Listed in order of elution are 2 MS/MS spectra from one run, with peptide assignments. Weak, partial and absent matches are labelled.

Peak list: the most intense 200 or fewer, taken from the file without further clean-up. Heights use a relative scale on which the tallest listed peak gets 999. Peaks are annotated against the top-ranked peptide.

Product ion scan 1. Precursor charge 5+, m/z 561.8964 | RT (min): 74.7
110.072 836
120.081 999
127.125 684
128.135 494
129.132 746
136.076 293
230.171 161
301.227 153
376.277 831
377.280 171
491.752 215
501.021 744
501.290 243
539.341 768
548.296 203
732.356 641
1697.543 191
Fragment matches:
ion	m/z
imm(H)	110.072
imm(F)	120.081
reporter ion	127.125
reporter ion	128.135
reporter ion	129.132
imm(Y)	136.076
intact tag	230.171
y1	376.277
y1 M+1	377.280
b7^2	491.752
b3	501.290
y2	539.341
b8^2	548.296
b5	732.356
Possible identities: {"[TMT6plex]-GVDAC[Carbamidomethyl]HLLAPHNADFAFSLYK[TMT6plex] with an M+1 precursor": 0.90}
Explained intensity: 87%
Bond coverage: 6 of 20
Neutral mass: 2804.446 Da (M+1 peak)

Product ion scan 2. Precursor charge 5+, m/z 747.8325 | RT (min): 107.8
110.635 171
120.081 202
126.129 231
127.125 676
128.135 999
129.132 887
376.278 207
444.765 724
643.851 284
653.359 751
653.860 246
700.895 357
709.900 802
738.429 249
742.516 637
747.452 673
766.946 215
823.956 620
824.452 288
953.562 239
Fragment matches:
ion	m/z
reporter ion	126.129
reporter ion	127.125
reporter ion	128.135
reporter ion	129.132
b4^2	444.765
b9^2	653.359
b9^2 M+1	653.860
b10-H2O^2	700.895
b10^2	709.900
y11-NH3^2	738.429
y4	742.516
b12^2	823.956
b12^2 M+1	824.452
Possible identities: {"[TMT6plex]-K[TMT6plex]EGN[Deamidated]ASGTTLLDALDAILPPSRPTDK[TMT6plex]PLR": 0.40, "[TMT6plex]-K[TMT6plex]EGNASGTTLLDALDAILPPSRPTDK[TMT6plex]PLR with an M+1 precursor": 0.15}
Neutral mass: 3734.126 Da

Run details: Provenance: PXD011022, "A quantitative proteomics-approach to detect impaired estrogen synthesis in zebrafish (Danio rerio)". Derived from Danio rerio. Recorded for this sample: material: testis; time: 21 days exposure. The peptides result from digestion with trypsin. For these measurements the instrument was Q Exactive.